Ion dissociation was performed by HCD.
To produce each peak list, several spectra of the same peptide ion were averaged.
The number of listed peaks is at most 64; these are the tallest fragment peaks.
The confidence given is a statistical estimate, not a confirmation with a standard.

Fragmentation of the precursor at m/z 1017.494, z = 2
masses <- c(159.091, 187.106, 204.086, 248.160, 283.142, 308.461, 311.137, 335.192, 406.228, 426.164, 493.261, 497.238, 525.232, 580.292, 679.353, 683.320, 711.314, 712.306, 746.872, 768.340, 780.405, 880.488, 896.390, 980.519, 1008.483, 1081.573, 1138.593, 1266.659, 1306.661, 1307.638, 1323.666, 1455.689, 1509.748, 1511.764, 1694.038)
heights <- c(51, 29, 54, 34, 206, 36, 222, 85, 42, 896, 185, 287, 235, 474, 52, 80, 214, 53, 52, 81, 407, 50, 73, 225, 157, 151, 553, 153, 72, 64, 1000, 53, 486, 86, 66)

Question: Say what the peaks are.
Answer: immonium W at 159.091, int. VS at 187.106, y2 at 248.160, a2 at 283.142, b2 at 311.137, y3 at 335.192, y4 at 406.228, b3 at 426.164, y5 at 493.261, a4 at 497.238, b4 at 525.232, y6 at 580.292, y7 at 679.353, a5 at 683.320, b5 at 711.314, b5 13C at 712.306, y15-NH3^2 at 746.872, b6 at 768.340, y8 at 780.405, b7 at 896.390, y10 at 980.519, prec-H2O^2 at 1008.483, y11 at 1081.573, y12 at 1138.593, y13 at 1266.659, y14-NH3 at 1306.661, y14 at 1323.666, y15 at 1509.748

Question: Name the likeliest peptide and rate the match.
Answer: YFDVWGQGTTVTVSSASTK
Reliability: confident

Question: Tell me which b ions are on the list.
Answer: b2, b3, b4, b5, b6 and b7.